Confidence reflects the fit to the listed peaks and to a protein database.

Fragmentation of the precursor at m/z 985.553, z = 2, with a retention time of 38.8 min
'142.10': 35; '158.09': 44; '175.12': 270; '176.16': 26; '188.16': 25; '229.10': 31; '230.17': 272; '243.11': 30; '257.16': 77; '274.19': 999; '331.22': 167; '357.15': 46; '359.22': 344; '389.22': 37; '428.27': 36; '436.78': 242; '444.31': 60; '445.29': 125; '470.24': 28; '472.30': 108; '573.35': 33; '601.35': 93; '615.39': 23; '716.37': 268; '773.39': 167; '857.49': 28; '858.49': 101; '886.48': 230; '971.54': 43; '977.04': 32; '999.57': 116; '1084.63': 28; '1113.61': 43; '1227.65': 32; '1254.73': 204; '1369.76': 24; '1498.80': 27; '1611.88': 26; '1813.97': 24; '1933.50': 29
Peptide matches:
- (tmt)-EIEDGLINNQILDVR, confident, 99%
PTMs: a TMT 6/10/11-plex tag on the N-terminus; Bonds covered: 13 of 14; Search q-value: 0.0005; Residues whose order the peaks leave open: none
Fragment ions: 175.12 y1; 274.19 y2; 389.22 y3; 615.39 y5; 857.49 y7; 971.54 y8; 1084.63 y9; 1254.73 y11; 1369.76 y12; 1498.80 y13; 1611.88 y14; 359.22 b1; 472.30 b2; 601.35 b3; 716.37 b4; 773.39 b5; 886.48 b6; 999.57 b7; 1113.61 b8; 1227.65 b9; 158.09 y1-NH3; 257.16 y2-NH3; 331.22 a1; 444.31 a2; 573.35 a3; 858.49 a6; 977.04 prec-NH3^2; 229.10 internal NN; 243.11 internal NQ; 357.15 internal NNQ; 470.24 internal INNQ; 230.17 intact tag

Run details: Digestion was done with trypsin. Peptide fragmentation: HCD.